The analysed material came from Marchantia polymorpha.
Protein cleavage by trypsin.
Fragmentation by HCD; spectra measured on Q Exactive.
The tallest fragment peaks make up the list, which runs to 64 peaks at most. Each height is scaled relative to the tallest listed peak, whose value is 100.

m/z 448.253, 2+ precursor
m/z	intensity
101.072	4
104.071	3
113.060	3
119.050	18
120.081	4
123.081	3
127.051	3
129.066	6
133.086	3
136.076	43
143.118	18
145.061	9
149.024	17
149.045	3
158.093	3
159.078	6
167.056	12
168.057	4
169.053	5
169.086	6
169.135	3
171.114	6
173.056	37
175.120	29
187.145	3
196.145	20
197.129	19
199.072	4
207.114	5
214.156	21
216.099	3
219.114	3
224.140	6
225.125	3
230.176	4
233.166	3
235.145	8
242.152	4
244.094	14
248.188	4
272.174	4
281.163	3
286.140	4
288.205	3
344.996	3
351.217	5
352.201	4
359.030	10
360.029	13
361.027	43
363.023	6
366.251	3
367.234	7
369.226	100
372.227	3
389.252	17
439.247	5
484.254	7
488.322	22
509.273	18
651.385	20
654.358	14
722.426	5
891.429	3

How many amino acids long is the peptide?
Its length is 8 residues.

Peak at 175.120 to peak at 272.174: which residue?
The gap amounts to 97.054; the matching residue is proline (P) at residue mass 97.053.

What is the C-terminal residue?
Arginine, i.e. R.

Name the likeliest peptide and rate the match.
QIGIDPPR (prob. 0.99)

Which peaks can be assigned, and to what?
101.072 a_1
158.093 y_1-NH3
175.120 y_1
214.156 a_2
224.140 b_2-H2O
225.125 b_2-NH3
242.152 b_2
272.174 y_2
281.163 b_3-H2O
286.140 GID internal
351.217 y_3-H2O
352.201 y_3-NH3
369.226 y_3
439.247 parent-H2O^2+
484.254 y_4
509.273 b_5-H2O
654.358 y_6